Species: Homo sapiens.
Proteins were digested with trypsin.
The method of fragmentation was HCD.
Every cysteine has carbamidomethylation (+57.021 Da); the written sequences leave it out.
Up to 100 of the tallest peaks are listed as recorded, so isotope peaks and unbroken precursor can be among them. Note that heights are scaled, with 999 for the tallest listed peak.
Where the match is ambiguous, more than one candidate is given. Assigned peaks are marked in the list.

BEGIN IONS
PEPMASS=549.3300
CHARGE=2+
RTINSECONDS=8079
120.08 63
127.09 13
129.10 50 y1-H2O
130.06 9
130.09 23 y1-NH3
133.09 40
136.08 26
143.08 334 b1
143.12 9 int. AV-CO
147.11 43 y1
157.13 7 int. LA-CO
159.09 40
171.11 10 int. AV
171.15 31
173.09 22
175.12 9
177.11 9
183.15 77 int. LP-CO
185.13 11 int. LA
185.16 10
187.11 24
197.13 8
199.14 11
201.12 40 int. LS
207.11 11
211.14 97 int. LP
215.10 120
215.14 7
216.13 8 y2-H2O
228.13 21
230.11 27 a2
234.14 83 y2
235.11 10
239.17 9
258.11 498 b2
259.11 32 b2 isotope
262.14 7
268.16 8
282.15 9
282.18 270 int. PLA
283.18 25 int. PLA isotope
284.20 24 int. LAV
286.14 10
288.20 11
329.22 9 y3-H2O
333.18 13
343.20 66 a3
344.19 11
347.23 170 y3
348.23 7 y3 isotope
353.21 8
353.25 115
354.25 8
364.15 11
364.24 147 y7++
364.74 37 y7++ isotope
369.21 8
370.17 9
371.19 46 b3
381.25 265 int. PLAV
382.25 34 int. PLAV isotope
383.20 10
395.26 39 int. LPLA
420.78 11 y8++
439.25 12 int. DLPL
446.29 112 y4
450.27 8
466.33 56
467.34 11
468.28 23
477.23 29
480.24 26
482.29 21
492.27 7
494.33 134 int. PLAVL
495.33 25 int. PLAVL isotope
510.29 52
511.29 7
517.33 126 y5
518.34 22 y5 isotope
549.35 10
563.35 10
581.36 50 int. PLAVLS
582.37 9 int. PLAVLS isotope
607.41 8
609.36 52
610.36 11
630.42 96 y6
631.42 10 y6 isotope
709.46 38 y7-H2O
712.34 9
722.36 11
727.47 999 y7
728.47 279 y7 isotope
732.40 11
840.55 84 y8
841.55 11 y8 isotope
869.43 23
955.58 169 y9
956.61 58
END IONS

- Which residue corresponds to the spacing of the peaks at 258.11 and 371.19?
  Delta = 113.08; match: leucine or isoleucine (L/I) (residue mass 113.08).

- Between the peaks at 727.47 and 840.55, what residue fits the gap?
  Peak-to-peak difference 113.08; matches leucine or isoleucine (L/I), residue mass 113.08.

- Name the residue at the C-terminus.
  Lysine, K.

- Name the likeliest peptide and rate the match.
  (+43.01)-VDLPLAVLSK 0.99

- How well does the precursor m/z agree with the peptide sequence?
  Theory gives m/z 549.3319; the error is then -3.4 ppm.

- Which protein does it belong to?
  dCTP pyrophosphatase 1 (DCTPP1, Q9H773), residues 112 to 121.

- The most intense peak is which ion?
  The peak at m/z 727.47 is the ion y7, which here means the last 7 residues (PLAVLSK), charge 1+.